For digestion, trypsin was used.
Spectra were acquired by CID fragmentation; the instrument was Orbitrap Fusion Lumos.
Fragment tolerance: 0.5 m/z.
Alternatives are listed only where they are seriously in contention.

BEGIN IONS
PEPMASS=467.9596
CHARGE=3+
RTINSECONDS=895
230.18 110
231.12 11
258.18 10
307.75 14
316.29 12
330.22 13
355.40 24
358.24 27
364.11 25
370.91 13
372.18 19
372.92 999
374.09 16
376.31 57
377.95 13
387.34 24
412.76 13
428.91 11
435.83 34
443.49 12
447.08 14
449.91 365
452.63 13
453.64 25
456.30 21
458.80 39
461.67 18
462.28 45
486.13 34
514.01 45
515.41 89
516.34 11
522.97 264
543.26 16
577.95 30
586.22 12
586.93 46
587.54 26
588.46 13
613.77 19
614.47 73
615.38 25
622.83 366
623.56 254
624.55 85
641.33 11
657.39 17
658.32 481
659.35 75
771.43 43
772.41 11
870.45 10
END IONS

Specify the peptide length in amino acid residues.
Length: 8 residues.

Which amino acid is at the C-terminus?
It is lysine (K).

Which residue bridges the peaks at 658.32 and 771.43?
Gap 113.11: leucine or isoleucine (L/I), residue mass 113.08.

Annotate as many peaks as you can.
y1 +K(+229.16) = 376.31, y4++ +LVR = 372.92, y6++ +GD = 458.80, y7++ +Q = 522.97, b4 = 658.32, b5 +L = 771.43, b6++ +V = 435.83, y3-NH3 = 614.47, y6-H2O++ = 449.91, a3 or y2-NH3 = 515.41, y3-NH3 isotope = 615.38, b4 isotope = 659.35, b5 isotope = 772.41

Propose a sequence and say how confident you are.
(+229.16)-QQGDLVRK(+229.16) (almost certain, 99%)

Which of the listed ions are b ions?
b4, b5 and b6.